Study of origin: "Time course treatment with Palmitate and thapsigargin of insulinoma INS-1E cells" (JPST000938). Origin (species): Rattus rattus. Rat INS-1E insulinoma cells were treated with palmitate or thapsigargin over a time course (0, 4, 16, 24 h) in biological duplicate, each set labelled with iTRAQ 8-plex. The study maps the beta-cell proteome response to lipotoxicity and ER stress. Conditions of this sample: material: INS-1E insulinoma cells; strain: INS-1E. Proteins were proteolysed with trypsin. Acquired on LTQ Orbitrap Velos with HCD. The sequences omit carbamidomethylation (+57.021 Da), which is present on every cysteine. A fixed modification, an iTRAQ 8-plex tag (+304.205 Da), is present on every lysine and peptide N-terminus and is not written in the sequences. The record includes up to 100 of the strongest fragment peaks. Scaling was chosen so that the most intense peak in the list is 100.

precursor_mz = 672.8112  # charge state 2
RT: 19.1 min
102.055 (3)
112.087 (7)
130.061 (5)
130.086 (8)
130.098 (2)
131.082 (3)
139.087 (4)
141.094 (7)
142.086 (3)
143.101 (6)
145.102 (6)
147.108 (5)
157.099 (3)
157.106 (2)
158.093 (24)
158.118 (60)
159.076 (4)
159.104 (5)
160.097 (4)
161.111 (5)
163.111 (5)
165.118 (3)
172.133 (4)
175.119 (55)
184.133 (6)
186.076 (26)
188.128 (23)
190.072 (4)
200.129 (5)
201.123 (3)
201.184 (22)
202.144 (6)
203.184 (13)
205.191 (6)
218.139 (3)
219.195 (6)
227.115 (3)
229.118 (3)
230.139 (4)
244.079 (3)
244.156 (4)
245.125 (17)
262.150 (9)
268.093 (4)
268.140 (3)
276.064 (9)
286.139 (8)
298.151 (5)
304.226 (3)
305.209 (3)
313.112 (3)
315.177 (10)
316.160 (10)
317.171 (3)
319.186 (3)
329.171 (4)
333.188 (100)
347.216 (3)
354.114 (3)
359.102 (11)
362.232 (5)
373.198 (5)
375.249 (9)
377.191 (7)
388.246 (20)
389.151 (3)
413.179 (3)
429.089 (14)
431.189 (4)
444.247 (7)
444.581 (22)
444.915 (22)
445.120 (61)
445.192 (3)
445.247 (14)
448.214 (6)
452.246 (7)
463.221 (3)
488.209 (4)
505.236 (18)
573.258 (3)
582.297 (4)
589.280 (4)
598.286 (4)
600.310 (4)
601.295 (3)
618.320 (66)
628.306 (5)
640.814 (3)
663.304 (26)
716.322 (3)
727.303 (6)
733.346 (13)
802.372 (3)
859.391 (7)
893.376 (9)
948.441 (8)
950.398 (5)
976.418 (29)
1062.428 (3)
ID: M[Oxidation]CDIGDASR 0.99
Mods: oxidation on M1
Formula: C45[13C]7H89N16[15N]O20S2
Error: -2.8 ppm
Share of listed intensity explained: 42%
Cleavages seen: 8 of 8
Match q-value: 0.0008
Measured neutral mass: 1343.608 Da
Explained peaks: 175.119 is y1, 262.150 is y2, 333.188 is y3, 448.214 is y4, 505.236 is y5, 618.320 is y6, 733.346 is y7, 893.376 is y8, 452.246 is b1, 727.303 is b3, 157.106 is y1-H2O, 158.093 is y1-NH3, 245.125 is y2-NH3, 315.177 is y3-H2O, 316.160 is y3-NH3, 431.189 is y4-NH3, 488.209 is y5-NH3, 600.310 is y6-H2O, 601.295 is y6-NH3, 716.322 is y7-NH3, 663.304 is b3-CH4SO, 948.441 is b6-CH4SO, 640.814 is precursor-CH4SO++, 286.139 is internal DIG, 389.151 is internal CDI, 112.087 is immonium R-NH3, 305.209 is intact tag